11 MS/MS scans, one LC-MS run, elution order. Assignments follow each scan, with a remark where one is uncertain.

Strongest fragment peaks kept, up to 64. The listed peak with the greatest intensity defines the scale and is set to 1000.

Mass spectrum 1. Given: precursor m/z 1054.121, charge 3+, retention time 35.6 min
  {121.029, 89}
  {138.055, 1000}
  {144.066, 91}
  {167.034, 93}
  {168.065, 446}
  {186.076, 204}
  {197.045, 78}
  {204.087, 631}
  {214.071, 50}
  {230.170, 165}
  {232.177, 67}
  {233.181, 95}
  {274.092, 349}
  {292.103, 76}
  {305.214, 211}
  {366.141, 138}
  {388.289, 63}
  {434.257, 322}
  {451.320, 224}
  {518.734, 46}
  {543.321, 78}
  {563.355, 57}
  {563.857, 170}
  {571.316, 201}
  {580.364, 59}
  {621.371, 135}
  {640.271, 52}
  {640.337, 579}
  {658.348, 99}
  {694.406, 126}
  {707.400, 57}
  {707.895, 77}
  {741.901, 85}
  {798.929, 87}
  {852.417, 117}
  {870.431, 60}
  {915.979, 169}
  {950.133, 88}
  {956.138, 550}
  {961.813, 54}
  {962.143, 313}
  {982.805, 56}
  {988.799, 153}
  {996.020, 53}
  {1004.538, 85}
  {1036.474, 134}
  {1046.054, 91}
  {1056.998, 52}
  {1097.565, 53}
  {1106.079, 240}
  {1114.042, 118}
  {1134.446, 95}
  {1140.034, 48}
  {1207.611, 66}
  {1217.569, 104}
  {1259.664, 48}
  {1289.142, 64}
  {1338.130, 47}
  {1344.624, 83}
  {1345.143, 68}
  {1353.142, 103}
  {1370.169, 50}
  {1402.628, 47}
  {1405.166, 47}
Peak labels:
451.320: y1 +K[+304.2071]
580.364: y2 +E
694.406: y3 +N
563.857: y4 2+ +K[+304.2071]
621.371: y5 2+ +D
707.400: y7 2+ +GD
434.257: b1 +[+304.2071]-E
571.316: b2 +H
741.901: y8-H3PO4 2+
798.929: y9-H3PO4 2+
915.979: y11-H3PO4 2+
1056.998: y13-H3PO4 2+
640.337: b3-H3PO4
852.417: b5-H3PO4
1134.446: b7-H3PO4
543.321: a2
305.214: whole tag
707.895: y7 2+ 13C
Leading candidate: [+304.2071]-EHS[+79.9663]PDS[+79.9663]DAYNS[+79.9663]GDDK[+304.2071]NEK[+304.2071] (90%); or [+304.2071]-EHSPDS[+79.9663]DAY[+79.9663]NS[+79.9663]GDDK[+304.2071]NEK[+304.2071] (5%)
The site of the modification is ambiguous.
Mods: a TMTpro tag on the N-terminus, phosphorylation on S3, phosphorylation on S6, phosphorylation on S11, a TMTpro tag on K15 and a TMTpro tag on K18 | Monoisotopic mass: 3159.3294 Da | Order not fixed by the main ion series: S3-S11, G12-D13

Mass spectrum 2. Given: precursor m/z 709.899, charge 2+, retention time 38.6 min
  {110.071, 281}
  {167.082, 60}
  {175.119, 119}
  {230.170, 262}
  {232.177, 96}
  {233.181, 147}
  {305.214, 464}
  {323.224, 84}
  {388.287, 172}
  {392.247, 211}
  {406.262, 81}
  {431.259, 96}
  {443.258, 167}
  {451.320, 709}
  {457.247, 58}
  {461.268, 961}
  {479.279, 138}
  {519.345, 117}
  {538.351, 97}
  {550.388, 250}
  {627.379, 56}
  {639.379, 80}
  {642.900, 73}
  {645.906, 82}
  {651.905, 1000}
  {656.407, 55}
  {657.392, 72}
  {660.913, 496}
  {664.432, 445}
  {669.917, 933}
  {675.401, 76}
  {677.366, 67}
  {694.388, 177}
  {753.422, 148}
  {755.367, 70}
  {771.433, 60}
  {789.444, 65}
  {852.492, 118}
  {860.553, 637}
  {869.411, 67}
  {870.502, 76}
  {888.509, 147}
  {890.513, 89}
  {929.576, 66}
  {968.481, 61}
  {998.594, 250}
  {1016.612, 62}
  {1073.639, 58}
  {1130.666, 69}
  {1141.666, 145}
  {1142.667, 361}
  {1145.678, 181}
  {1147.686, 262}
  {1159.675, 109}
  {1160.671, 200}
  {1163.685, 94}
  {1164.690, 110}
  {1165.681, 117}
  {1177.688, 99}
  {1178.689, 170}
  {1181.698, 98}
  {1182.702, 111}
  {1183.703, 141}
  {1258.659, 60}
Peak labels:
451.320: y1 +K[+304.2071]
550.388: y2 +V
664.432: y3 +N
860.553: y5 +PV
392.247: b1 +[+304.2071]-S
755.367: b4 +S[+79.9663]PV
869.411: b5 +N
968.481: b6 +V
929.576: y6-H3PO4
461.268: b2-H3PO4
657.392: b4-H3PO4
771.433: b5-H3PO4
870.502: b6-H3PO4
660.913: precursor-H3PO4 2+
305.214: whole tag
Leading candidate: [+304.2071]-SS[+79.9663]PVNVK[+304.2071] (99%)
Mods: a TMTpro tag on the N-terminus, phosphorylation on S2 and a TMTpro tag on K7 | Monoisotopic mass: 1417.7827 Da | Order not fixed by the main ion series: P3-V4

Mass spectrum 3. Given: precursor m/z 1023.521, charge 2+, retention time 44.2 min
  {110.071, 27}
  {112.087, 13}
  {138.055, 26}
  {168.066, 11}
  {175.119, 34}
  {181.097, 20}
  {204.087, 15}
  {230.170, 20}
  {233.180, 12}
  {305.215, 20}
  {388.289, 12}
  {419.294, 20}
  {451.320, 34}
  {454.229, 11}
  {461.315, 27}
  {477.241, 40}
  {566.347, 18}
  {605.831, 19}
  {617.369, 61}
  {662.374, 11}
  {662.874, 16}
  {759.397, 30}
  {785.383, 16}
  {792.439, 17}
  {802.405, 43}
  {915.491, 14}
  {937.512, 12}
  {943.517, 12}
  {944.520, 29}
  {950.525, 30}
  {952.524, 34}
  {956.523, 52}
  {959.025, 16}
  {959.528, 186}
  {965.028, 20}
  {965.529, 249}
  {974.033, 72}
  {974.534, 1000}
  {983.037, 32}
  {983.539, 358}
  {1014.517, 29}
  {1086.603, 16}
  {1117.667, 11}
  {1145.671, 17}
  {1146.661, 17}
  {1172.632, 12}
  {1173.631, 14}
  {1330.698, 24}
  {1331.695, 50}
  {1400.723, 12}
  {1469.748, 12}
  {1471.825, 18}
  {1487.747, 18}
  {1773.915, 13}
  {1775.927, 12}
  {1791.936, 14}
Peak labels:
175.119: y1 +R
477.241: y4 +QSS
802.405: y7 +PVE
915.491: y8 +L
1172.632: y11 +SGL
1330.698: y13 +GT
461.315: b1 +[+304.2071]-R
785.383: y7-NH3
617.369: b3-H3PO4
1145.671: b9-H3PO4
974.033: precursor-H3PO4 2+
1014.517: precursor-NH3 2+
112.087: imm R-NH3
305.215: whole tag
974.534: precursor-H3PO4 2+ 13C
1173.631: y11 13C
1331.695: y13 13C
Leading candidate: [+304.2071]-RSS[+79.9663]GTSGLLPVEQSSR with an M+1 precursor (50%); or [+304.2071]-RS[+79.9663]SGTSGLLPVEQSSR with an M+1 precursor (40%)
The site of the modification is ambiguous.

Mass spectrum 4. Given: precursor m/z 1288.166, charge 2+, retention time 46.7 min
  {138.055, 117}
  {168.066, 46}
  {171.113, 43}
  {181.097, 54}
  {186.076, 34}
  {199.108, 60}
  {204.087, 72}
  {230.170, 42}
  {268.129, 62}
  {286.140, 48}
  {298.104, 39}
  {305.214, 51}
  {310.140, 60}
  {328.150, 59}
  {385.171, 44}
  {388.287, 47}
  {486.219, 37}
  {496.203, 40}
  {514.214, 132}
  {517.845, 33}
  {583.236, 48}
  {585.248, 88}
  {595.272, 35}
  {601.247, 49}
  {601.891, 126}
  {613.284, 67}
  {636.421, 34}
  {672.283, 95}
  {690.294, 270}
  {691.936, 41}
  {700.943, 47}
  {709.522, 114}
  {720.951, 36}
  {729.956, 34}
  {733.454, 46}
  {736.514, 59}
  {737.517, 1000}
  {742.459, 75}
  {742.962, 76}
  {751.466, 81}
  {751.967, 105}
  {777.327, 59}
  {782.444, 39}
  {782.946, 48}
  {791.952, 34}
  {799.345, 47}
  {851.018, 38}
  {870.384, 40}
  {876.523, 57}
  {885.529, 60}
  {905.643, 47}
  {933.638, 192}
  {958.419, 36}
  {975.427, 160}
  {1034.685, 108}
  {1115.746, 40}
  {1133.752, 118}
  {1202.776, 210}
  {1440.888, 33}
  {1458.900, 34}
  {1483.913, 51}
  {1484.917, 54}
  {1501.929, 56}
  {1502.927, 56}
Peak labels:
690.294: y7
777.327: y8 +S
975.427: y10 +PT
737.517: b1 +[+304.2071]-K[+304.2071]
933.638: b3 +PV
1034.685: b4 +T
1133.752: b5 +V
672.283: y7-H2O
1115.746: b5-H2O
1202.776: b6-H3PO4
1501.929: b9-H3PO4
751.466: b9-H3PO4 2+
709.522: a1
905.643: a3
171.113: internal PT-CO
181.097: internal PT-H2O
199.108: internal PT
268.129: internal PTS-H2O
286.140: internal PTS
310.140: internal PTE-H2O
328.150: internal PTE
385.171: internal PTEG
514.214: internal PTEGE
585.248: internal PTEGEA
613.284: internal PTSPTE
305.214: whole tag
751.967: b9-H3PO4 2+ 13C
1502.927: b9-H3PO4 13C
Leading candidate: [+304.2071]-K[+304.2071]PVTVS[+79.9663]PTTPTSPTEGEAS with an M+1 precursor (90%)
Mods: a TMTpro tag on the N-terminus, a TMTpro tag on K1 and phosphorylation on S6 | Monoisotopic mass: 2573.3123 Da | Order not fixed by the main ion series: P2-V3, S6-T9, P10-T11, P13-S19

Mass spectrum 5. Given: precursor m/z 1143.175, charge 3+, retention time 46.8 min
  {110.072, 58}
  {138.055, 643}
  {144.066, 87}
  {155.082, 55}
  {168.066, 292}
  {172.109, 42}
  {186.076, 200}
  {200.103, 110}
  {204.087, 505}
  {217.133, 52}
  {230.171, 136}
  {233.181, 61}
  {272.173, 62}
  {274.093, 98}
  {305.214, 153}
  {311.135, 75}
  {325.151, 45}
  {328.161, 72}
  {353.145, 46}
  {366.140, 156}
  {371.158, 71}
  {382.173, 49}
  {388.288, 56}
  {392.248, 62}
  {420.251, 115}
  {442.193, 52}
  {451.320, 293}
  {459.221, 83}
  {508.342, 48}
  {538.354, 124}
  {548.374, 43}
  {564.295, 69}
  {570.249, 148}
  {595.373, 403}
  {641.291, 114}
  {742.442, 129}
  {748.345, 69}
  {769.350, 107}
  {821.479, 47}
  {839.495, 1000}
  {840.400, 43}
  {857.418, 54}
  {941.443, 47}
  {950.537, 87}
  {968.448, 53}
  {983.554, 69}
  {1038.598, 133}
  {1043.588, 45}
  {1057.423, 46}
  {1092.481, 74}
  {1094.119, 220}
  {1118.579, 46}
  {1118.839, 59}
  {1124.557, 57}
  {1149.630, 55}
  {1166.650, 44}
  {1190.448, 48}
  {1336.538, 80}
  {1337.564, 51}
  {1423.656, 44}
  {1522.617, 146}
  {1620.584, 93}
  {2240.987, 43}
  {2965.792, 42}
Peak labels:
451.320: y1 +K[+304.2071]
538.354: y2 +S
595.373: y3 +G
742.442: y4 +F
839.495: y5 +P
420.251: y5 2+
1038.598: y7 +AQ
1166.650: y8 +Q
392.248: b1 +[+304.2071]-S
564.295: b3 +GD
1190.448: b8
1620.584: b12
821.479: y5-H2O
1149.630: y8-NH3
748.345: b5-H3PO4
1057.423: b7-H2O
1092.481: b8-H3PO4
1336.538: b10-H3PO4
1522.617: b12-H3PO4
155.082: internal PG
172.109: internal AQ-CO
200.103: internal AQ
328.161: internal QAQ
371.158: internal EPGS
442.193: internal PGSEA
570.249: internal PGSEAQ
305.214: whole tag
Leading candidate: [+304.2071]-SGDS[+79.9663]DQTDEDGEPGSEAQAQAQPFGSK[+304.2071] with an M+1 precursor (95%)
Mods: a TMTpro tag on the N-terminus, phosphorylation on S4 and a TMTpro tag on K27 | Monoisotopic mass: 3425.5029 Da | Order not fixed by the main ion series: G2-D3, S4-D8, E9-E12, P13-A19, A21-Q22

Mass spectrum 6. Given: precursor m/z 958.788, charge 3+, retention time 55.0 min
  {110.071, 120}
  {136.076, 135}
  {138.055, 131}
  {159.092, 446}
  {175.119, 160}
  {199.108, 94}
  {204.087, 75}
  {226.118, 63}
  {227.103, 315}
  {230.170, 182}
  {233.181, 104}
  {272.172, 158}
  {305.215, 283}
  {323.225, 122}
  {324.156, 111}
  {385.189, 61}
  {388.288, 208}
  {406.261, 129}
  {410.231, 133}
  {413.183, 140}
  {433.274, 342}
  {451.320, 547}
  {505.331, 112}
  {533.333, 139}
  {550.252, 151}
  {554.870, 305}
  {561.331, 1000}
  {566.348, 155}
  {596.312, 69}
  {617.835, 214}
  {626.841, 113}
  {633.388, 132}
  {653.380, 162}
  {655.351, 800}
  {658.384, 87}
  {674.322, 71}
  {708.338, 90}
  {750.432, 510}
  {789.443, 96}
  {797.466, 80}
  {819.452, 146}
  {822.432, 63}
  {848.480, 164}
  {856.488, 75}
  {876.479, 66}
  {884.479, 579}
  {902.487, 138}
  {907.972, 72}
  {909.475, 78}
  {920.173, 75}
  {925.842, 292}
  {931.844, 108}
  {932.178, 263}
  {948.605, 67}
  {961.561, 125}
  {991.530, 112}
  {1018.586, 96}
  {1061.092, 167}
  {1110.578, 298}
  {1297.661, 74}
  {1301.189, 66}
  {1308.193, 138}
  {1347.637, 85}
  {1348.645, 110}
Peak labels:
451.320: y1 +K[+304.2071]
566.348: y2 +D
653.380: y3 +S
750.432: y4 +P
433.274: b1 +[+304.2071]-Q
561.331: b2 +Q
658.384: b3 +P
884.479: b5 +PE
1110.578: b7 +PE
819.452: y5-H3PO4
410.231: y5-H3PO4 2+
533.333: a2
856.488: a5
324.156: internal PPE
413.183: internal PEW
550.252: internal PPEPE
159.092: imm W
305.215: whole tag
Leading candidate: [+304.2071]-QQPPEPEWIGDGESTS[+79.9663]PSDK[+304.2071] with an M+2 precursor (95%)
Mods: a TMTpro tag on the N-terminus, phosphorylation on S16 and a TMTpro tag on K20 | Monoisotopic mass: 2871.3461 Da | Order not fixed by the main ion series: P4-E5, P6-E7, W8-S16

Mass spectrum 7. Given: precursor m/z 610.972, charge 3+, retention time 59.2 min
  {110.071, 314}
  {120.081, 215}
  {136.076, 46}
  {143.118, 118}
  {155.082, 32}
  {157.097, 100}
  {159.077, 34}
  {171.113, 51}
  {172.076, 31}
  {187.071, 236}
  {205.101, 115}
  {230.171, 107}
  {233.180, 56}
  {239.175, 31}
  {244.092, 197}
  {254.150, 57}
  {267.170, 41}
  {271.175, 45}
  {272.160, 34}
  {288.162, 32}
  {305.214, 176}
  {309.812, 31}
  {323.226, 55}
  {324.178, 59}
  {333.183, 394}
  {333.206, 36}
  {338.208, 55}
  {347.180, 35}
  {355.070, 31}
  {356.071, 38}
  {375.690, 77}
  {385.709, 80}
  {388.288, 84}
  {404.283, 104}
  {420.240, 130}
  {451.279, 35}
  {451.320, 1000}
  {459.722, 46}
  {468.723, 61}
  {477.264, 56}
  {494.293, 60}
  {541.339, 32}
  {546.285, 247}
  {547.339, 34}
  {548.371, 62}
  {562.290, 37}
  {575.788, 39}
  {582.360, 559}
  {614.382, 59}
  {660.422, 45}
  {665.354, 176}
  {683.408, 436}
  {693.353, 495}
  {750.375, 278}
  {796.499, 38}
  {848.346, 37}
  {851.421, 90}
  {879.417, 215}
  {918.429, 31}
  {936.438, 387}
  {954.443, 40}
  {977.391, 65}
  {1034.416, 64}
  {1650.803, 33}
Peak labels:
451.320: y1 +K[+304.2071]
582.360: y2 +M
683.408: y3 +T
796.499: y4 +L
420.240: b1 +[+304.2071]-D
477.264: b2 +G
848.346: b5 +S[+79.9663]FG
977.391: b6 +E
1034.416: b7 +G
333.206: y3-H2O 2+
546.285: b3-H3PO4
693.353: b4-H3PO4
750.375: b5-H3PO4
879.417: b6-H3PO4
936.438: b7-H3PO4
143.118: internal GL-CO
159.077: internal GE-CO
171.113: internal GL
187.071: internal GE
244.092: internal GEG
254.150: internal GLT-H2O
272.160: internal GLT
120.081: imm F
305.214: whole tag
Leading candidate: [+304.2071]-DGS[+79.9663]FGEGLTMK[+304.2071] with an M+1 precursor (99%)
Mods: a TMTpro tag on the N-terminus, phosphorylation on S3 and a TMTpro tag on K11 | Monoisotopic mass: 1828.8927 Da | Order not fixed by the main ion series: S3-G5

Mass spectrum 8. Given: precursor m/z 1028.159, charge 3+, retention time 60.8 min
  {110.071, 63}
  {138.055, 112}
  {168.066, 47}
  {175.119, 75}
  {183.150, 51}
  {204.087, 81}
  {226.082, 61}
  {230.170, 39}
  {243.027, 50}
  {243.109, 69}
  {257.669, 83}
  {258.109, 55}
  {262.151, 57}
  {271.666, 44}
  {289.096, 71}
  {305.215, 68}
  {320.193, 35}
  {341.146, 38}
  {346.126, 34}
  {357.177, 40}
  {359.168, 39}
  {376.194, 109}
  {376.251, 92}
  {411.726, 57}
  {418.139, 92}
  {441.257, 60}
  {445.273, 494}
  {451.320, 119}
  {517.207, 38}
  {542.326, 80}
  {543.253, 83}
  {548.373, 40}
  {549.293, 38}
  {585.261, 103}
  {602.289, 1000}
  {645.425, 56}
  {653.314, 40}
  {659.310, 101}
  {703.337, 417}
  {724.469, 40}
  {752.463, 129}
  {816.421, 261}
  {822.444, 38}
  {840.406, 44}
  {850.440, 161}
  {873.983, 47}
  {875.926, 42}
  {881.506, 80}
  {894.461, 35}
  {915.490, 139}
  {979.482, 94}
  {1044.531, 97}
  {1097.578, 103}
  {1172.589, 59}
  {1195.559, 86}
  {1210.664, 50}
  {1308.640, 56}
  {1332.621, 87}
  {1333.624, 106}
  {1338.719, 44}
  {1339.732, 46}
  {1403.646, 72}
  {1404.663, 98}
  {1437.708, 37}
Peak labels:
175.119: y1 +R
262.151: y2 +S
376.194: y3 +N
602.289: y5 +PE
703.337: y6 +T
816.421: y7 +L
915.490: y8 +V
1044.531: y9 +E
1172.589: y10 +Q
1332.621: y11 +C[+57.0215]
1403.646: y12 +A
376.251: b1 +[+304.2071]-A
543.253: b2 +S[+79.9663]
850.440: b5 +PPI
979.482: b6 +E
1195.559: b8 +TD
1308.640: b9 +L
359.168: y3-NH3
585.261: y5-NH3
445.273: b2-H3PO4
542.326: b3-H3PO4
752.463: b5-H3PO4
881.506: b6-H3PO4
1097.578: b8-H3PO4
1210.664: b9-H3PO4
1338.719: b10-H3PO4
822.444: a5
243.109: internal QN
258.109: internal QE
289.096: internal C[+57.0215]Q
341.146: internal PEN
346.126: internal ETD
357.177: internal DLQ
418.139: internal C[+57.0215]QE
517.207: internal C[+57.0215]QEV
653.314: internal PPIETD
305.215: whole tag
1333.624: y11 13C
1339.732: b10-H3PO4 13C
Leading candidate: [+304.2071]-AS[+79.9663]PPIETDLQNQAC[+57.0215]QEVLTPENSR with an M+1 precursor (95%)
Mods: a TMTpro tag on the N-terminus, phosphorylation on S2 and carbamidomethylation on C14 | Monoisotopic mass: 3080.4446 Da | Order not fixed by the main ion series: P3-I5, T7-D8, Q10-Q12, P20-E21

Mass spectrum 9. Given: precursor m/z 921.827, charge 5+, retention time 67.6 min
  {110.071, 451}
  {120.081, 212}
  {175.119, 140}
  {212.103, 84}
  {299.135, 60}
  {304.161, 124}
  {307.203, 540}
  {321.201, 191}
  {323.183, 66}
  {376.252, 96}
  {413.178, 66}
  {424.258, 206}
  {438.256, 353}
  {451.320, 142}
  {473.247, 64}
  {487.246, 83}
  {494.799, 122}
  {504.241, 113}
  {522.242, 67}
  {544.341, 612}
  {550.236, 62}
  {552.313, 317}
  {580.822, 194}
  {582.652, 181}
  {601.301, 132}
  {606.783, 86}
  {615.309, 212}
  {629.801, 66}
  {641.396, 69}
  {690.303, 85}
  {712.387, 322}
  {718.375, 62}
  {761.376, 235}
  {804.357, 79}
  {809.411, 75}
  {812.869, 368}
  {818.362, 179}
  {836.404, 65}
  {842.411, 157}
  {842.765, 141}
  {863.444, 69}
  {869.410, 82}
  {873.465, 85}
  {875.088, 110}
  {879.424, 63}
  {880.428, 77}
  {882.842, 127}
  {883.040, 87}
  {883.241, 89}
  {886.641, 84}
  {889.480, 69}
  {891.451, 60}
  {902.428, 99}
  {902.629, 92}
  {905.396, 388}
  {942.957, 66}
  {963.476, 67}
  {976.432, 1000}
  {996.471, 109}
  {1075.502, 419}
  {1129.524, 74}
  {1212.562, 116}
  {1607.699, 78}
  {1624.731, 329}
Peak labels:
175.119: y1 +R
304.161: y2 +E
504.241: y4 +AE
690.303: y6 +GE
818.362: y8 +GA
905.396: y9 +S
976.432: y10 +A
1075.502: y11 +V
1212.562: y12 +H
606.783: y12 2+
1624.731: y16
812.869: y16 2+
869.410: y17 2+ +L
376.252: b1 +[+304.2071]-A
487.246: b6 2+
601.301: b8 2+ +LD
1607.699: y16-NH3
804.357: y16-NH3 2+
544.341: b3-H3PO4
641.396: b4-H3PO4
438.256: b6-H3PO4 2+
494.799: b7-H3PO4 2+
552.313: b8-H3PO4 2+
580.822: b9-H3PO4 2+
761.376: b12-H3PO4 2+
212.103: internal PN
299.135: internal PNS
413.178: internal PNSN
550.236: internal PNSNH
110.071: imm H
120.081: imm F
Leading candidate: [+304.2071]-AVS[+79.9663]PPHLDGPPS[+79.9663]PRS[+79.9663]PVIGSEVFLPNSNHVASGAGEAEER (65%); or [+304.2071]-AVS[+79.9663]PPHLDGPPS[+79.9663]PRSPVIGS[+79.9663]EVFLPNSNHVASGAGEAEER (20%); or [+304.2071]-AVS[+79.9663]PPHLDGPPSPRS[+79.9663]PVIGS[+79.9663]EVFLPNSNHVASGAGEAEER (5%)
The site of the modification is ambiguous.

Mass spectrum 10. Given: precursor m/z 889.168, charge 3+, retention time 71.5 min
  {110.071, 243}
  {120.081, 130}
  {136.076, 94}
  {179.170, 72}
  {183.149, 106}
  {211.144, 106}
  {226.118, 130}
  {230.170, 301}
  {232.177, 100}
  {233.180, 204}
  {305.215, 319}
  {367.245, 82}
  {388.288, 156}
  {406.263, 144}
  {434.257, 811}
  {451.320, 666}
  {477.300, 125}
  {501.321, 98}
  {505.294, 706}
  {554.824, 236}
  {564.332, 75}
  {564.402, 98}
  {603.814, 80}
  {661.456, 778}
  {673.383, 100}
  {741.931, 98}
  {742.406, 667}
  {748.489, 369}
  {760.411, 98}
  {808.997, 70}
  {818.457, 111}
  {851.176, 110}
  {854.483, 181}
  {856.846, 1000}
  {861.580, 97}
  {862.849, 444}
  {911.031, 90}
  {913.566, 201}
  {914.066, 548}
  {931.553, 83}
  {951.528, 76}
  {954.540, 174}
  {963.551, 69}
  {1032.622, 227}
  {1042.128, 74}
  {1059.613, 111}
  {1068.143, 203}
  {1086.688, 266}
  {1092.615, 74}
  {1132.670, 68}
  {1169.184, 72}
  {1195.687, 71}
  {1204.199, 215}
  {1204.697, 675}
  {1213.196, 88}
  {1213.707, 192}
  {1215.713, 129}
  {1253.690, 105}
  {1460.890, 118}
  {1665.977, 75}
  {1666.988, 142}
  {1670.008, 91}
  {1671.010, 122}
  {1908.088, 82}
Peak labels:
451.320: y1 +K[+304.2071]
564.402: y2 +L
661.456: y3 +P
748.489: y4 +S
861.580: y5 +I
1086.688: y7 +PQ
913.566: y13 2+
434.257: b1 +[+304.2071]-E
505.294: b2 +A
673.383: b4 +PA
603.814: b8 2+
742.406: b5-H3PO4
554.824: b8-H3PO4 2+
406.263: a1
477.300: a2
367.245: internal PLR
136.076: imm Y
305.215: whole tag
Leading candidate: [+304.2071]-EAPAS[+79.9663]PLRPLYPQISPLK[+304.2071] (99%)
Mods: a TMTpro tag on the N-terminus, phosphorylation on S5 and a TMTpro tag on K18 | Monoisotopic mass: 2664.4901 Da | Order not fixed by the main ion series: P3-A4, P6-R8, P9-Y11, P12-Q13

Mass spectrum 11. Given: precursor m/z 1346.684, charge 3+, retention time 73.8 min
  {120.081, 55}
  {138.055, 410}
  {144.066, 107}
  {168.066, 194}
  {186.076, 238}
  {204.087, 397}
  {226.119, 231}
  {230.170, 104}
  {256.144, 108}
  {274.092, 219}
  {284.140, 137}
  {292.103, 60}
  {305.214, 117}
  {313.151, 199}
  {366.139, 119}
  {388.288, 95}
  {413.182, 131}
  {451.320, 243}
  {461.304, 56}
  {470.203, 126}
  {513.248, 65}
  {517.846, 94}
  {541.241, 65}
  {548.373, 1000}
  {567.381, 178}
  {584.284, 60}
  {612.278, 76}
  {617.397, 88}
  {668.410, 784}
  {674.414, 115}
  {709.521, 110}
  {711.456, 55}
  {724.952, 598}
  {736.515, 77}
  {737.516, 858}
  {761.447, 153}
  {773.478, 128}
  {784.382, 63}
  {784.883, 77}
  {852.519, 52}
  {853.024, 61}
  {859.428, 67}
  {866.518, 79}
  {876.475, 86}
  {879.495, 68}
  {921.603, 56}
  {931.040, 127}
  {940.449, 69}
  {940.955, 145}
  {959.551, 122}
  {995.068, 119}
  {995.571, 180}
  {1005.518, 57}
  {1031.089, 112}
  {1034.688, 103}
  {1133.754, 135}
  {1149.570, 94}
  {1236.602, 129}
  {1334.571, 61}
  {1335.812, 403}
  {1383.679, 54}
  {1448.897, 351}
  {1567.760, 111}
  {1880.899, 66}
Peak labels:
451.320: y1 +K[+304.2071]
548.373: y2 +P
859.428: y5 +SGS[+79.9663]
1334.571: y10
737.516: b1 +[+304.2071]-K[+304.2071]
921.603: b3 +PS
461.304: b3 2+
1034.688: b4 +L
517.846: b4 2+
1133.754: b5 +V
567.381: b5 2+
1335.812: b7 +SD
668.410: b7 2+
1448.897: b8 +L
724.952: b8 2+
773.478: b9 2+ +P
866.518: b10 2+ +W
931.040: b11 2+ +E
959.551: b12 2+ +G
995.068: b13 2+ +A
617.397: y3-H3PO4
674.414: y4-H3PO4
761.447: y5-H3PO4
876.475: y6-H3PO4
1005.518: y7-H3PO4
1149.570: y9-H3PO4
1236.602: y10-H3PO4
1383.679: y11-H3PO4
1567.760: y13-H3PO4
784.382: y13-H3PO4 2+
940.449: y16-H3PO4 2+
709.521: a1
226.119: internal PQ
256.144: internal PW-CO
284.140: internal PW
313.151: internal PQS
413.182: internal PWE
470.203: internal PWEG
541.241: internal PWEGA
612.278: internal PWEGAA
120.081: imm F
305.214: whole tag
784.883: y13-H3PO4 2+ 13C
940.955: y16-H3PO4 2+ 13C
995.571: b13 2+ 13C
Leading candidate: [+304.2071]-K[+304.2071]PSLVSDLPWEGAAPQSPSFSGSEDSGS[+79.9663]PK[+304.2071] with an M+1 precursor (98%)
Mods: a TMTpro tag on the N-terminus, a TMTpro tag on K1, phosphorylation on S28 and a TMTpro tag on K30 | Monoisotopic mass: 4036.0288 Da | Order not fixed by the main ion series: P2-S3, S6-D7, A14-F20, S21-D25, S26-S28

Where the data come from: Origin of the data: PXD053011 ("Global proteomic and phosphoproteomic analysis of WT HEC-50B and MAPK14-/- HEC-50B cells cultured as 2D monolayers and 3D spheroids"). Organism of origin: Homo sapiens. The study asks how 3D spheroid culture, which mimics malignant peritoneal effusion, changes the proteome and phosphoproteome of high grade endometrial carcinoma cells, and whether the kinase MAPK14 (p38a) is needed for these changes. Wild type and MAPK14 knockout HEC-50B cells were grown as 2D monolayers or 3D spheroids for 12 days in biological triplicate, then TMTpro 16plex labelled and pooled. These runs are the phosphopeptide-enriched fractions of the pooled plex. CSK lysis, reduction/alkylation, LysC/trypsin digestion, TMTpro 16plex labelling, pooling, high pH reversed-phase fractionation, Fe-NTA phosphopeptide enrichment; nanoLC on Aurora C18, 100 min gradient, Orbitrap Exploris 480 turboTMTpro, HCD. Sample details: strain: HEC-50B; material: cells; time: 12 days culture; extract: phosphopeptides (Fe-NTA enrichment); mixed conditions: wild type and MAPK14 knockout, 2D monolayer and 3D spheroid; fraction: 4. enzyme=trypsin. Instrument = Orbitrap Exploris 480; fragmentation = HCD.